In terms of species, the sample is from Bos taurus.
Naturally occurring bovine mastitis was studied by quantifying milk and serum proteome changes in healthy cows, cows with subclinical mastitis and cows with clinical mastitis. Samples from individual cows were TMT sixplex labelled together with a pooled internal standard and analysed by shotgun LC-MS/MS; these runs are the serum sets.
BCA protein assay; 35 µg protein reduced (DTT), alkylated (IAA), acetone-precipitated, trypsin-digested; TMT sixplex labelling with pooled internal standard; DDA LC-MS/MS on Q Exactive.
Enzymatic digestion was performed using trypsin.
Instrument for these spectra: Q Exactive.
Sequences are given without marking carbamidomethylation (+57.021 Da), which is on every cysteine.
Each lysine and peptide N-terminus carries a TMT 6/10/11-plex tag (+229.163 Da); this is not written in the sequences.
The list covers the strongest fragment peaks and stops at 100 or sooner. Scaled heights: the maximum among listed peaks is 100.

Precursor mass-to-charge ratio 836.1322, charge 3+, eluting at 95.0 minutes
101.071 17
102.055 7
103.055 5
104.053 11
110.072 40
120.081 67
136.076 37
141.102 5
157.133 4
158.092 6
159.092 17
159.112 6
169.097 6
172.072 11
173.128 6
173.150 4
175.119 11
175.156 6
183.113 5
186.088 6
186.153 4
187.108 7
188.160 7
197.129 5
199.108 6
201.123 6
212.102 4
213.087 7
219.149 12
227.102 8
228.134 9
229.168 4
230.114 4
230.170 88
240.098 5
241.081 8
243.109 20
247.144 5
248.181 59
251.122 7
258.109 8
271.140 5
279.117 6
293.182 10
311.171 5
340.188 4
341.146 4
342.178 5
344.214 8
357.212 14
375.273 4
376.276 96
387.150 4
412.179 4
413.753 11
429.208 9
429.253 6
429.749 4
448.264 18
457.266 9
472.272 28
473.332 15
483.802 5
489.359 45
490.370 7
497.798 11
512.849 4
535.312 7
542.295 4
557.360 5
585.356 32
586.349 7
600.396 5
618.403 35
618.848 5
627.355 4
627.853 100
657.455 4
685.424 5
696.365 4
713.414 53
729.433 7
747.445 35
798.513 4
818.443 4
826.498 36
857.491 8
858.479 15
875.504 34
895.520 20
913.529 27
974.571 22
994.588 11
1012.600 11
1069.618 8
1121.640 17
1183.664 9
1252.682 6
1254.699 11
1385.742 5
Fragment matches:
376.276,y1
489.359,y2
618.403,y3
747.445,y4
875.504,y5
974.571,y6
1121.640,y7
1252.682,y8
344.214,b1
472.272,b2
585.356,b3
713.414,b4
826.498,b5
913.529,b6
1012.600,b7
1069.618,b8
1183.664,b9
1254.699,b10
1385.742,b11
600.396,y3-H2O
729.433,y4-H2O
857.491,y5-H2O
858.479,y5-NH3
429.253,y5-H2O++
895.520,b6-H2O
994.588,b7-H2O
557.360,a3
685.424,a4
158.092,int(NA-CO)
159.112,int(SV-CO)
169.097,int(SV-H2O)
172.072,int(GN)
173.128,int(LS-CO)
183.113,int(LS-H2O)
186.088,int(NA)
187.108,int(SV)
201.123,int(LS)
219.149,int(FV-CO)
228.134,int(VQ)
230.114,int(QE-CO)
240.098,int(QE-H2O)
243.109,int(GNA)
247.144,int(FV)
251.122,int(MF-CO)
258.109,int(QE)
271.140,int(VGN)
279.117,int(MF)
342.178,int(VGNA)
357.212,int(LSVG)
387.150,int(QEE)
101.071,immonium Q
102.055,immonium E
104.053,immonium M
120.081,immonium F
230.170,tag ion
Candidate: NQLQLSVGNAMFVQEELK
Assignment confidence: near certain, 99%
Theoretical neutral mass: 2505.3667 Da
Share of listed intensity explained: 65%
Cleavages seen: 17 of 17